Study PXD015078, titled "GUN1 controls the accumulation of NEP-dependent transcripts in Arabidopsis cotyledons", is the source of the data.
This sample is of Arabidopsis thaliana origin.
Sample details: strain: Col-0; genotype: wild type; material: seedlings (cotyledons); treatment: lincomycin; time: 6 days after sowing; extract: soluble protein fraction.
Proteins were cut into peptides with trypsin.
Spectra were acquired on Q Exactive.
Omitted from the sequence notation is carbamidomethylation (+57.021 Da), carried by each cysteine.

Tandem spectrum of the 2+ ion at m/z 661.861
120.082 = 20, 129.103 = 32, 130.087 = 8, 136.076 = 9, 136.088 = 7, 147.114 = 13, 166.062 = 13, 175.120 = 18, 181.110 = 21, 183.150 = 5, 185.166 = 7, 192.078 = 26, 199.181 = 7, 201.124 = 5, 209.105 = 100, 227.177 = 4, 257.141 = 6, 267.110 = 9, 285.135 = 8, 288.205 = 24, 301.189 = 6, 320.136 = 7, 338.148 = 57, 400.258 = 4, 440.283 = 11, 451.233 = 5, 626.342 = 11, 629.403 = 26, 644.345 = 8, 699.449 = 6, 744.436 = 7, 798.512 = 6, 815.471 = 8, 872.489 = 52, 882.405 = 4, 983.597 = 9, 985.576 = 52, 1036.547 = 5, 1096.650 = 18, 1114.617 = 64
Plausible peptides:
  AHELGADLVEIR	0.99
Theoretical neutral mass: 1321.6990 Da; Share of listed intensity explained: 65%; Backbone bonds with an ion: 9 of 11; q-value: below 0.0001; Observed mass: 1321.707 Da; Residues whose order the peaks leave open: L8-E10
Matched peaks: 209.105 is b2 | 1114.617 is y10 | 338.148 is b3 | 872.489 is y8 | 985.576 is y9 | 629.403 is y5 | 288.205 is y2 | 181.110 is a2 | 175.120 is y1 | 626.342 is y11++ | 267.110 is int. HE | 815.471 is y7 | 320.136 is b3-H2O | 744.436 is y6 | 451.233 is b4